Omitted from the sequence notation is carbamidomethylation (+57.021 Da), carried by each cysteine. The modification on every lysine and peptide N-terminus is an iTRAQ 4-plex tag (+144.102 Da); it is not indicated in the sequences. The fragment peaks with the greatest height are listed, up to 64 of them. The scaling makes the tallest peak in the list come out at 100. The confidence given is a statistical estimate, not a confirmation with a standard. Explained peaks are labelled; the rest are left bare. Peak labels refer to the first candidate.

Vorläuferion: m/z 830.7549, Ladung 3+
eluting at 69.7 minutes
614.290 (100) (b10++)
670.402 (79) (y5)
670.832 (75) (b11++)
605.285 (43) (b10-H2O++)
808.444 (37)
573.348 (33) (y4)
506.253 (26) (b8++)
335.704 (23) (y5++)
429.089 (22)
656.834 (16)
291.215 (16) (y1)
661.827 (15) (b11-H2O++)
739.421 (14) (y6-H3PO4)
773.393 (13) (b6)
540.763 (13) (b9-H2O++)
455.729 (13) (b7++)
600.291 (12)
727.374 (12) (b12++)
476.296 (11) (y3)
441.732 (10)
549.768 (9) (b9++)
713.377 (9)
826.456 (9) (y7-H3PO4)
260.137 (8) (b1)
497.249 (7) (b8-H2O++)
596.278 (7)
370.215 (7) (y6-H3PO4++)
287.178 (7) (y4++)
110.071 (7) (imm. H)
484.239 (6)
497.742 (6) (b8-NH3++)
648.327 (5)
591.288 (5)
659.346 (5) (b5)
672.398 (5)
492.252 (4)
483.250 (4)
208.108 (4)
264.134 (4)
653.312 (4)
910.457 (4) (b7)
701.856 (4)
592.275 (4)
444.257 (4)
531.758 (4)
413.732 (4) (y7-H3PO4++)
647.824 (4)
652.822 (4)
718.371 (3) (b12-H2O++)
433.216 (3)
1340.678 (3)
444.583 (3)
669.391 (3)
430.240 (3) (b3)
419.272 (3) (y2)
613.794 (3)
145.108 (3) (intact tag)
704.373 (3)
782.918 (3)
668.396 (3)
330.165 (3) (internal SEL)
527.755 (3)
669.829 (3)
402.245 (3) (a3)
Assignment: DLGTQNHTSELILSS[Phospho]PPGQK
Match probability: 98%
Also possible: nothing close
PTMs: phosphorylation on S15; Calculated monoisotopic mass: 2489.2407 Da; Mass error: +0.9 ppm; Cleavages seen: 15 of 19; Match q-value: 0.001

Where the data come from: The sample was obtained from Homo sapiens. The sample: strain: HCT116; material: cells; extract: IMAC phosphopeptide enrichment; itraq mix: metastatic clone (116, 117) and non-metastatic parent clone (114, 115). The peptides result from digestion with trypsin. The instrument in this experiment was LTQ Orbitrap Velos.